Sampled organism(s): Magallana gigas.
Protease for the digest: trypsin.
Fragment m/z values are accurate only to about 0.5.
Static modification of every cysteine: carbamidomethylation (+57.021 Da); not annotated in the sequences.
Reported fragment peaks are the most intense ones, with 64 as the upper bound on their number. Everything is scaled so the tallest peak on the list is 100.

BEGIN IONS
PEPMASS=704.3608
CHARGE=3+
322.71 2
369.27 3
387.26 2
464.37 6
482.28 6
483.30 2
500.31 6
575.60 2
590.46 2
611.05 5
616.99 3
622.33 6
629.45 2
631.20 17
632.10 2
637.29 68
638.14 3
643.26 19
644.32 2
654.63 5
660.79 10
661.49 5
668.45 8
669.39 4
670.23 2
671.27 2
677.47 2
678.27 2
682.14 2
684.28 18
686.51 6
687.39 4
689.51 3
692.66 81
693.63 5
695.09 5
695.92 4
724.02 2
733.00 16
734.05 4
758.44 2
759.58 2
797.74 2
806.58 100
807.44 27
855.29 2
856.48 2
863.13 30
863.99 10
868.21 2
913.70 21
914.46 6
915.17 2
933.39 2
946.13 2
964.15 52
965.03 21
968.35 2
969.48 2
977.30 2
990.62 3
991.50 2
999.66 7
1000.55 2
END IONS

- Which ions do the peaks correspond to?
  y13++ 806.58
y16++ 964.15
y14++ 863.13
y15++ 913.70
y16+++ 643.26
y12++ 733.00
y17-H2O+++ 660.79
y11++ 668.45
y17++ 999.66
b5-H2O 482.28
b5 500.31
y10++ 611.05
b4-H2O 369.27
y6 759.58
b5-H2O isotope 483.30

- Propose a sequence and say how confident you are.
  LATTLFEDCTTVDDLLKR [99%]

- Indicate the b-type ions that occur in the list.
  b5.

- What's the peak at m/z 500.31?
  At m/z 500.31: b5, corresponding to the first 5 residues (LATTL), charge 1+.